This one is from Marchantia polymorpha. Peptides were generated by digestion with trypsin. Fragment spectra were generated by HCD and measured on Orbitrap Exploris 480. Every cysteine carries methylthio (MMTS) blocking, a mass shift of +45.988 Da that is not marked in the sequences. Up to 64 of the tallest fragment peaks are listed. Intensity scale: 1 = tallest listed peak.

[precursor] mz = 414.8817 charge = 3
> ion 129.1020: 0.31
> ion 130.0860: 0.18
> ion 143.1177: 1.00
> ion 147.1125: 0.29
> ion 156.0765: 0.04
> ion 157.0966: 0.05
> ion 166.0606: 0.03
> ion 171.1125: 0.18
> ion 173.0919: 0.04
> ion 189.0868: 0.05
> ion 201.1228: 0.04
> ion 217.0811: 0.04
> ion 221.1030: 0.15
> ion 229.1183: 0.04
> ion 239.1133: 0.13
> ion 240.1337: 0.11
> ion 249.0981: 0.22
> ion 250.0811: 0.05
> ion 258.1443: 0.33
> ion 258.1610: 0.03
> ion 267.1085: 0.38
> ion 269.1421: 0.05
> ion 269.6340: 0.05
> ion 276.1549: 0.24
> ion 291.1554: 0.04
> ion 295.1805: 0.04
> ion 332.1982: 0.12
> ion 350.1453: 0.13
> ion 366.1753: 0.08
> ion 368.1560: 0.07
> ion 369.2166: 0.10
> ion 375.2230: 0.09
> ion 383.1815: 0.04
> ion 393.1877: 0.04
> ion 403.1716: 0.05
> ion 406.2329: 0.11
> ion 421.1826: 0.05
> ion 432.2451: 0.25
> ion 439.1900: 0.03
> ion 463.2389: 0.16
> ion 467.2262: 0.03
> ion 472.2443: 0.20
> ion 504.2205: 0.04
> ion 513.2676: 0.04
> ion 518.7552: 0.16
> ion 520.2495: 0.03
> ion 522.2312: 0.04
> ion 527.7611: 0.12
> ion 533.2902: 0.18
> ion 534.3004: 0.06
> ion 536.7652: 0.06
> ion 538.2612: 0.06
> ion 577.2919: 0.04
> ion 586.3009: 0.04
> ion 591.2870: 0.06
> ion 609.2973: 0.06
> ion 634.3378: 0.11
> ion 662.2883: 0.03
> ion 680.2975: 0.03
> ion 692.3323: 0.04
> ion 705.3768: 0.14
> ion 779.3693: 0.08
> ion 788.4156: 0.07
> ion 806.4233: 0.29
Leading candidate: AVEHTATTGVEK
Assignment confidence: secure, 99%
Modifications: none
Molecular formula: C52H87N15O20
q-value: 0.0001
Observed mass: 1241.623 Da
Peak annotations: 147.1125 (y1); 276.1549 (y2); 375.2230 (y3); 432.2451 (y4); 533.2902 (y5); 634.3378 (y6); 705.3768 (y7); 806.4233 (y8); 472.2443 (y9++); 536.7652 (y10++); 586.3009 (y11++); 171.1125 (b2); 538.2612 (b5); 269.6340 (b5++); 609.2973 (b6); 129.1020 (y1-H2O); 130.0860 (y1-NH3); 258.1443 (y2-H2O); 788.4156 (y8-H2O); 463.2389 (y9-H2O++); 527.7611 (y10-H2O++); 577.2919 (y11-H2O++); 520.2495 (b5-H2O); 591.2870 (b6-H2O); 692.3323 (b7-H2O); 143.1177 (a2); 157.0966 (int. GV); 173.0919 (int. TA); 201.1228 (int. VE-CO); 221.1030 (int. HT-H2O); 229.1183 (int. VE); 239.1133 (int. HT); 249.0981 (int. EH-H2O); 267.1085 (int. EH); 350.1453 (int. EHT-H2O); 366.1753 (int. VEH); 368.1560 (int. EHT); 439.1900 (int. EHTA); 467.2262 (int. VEHT)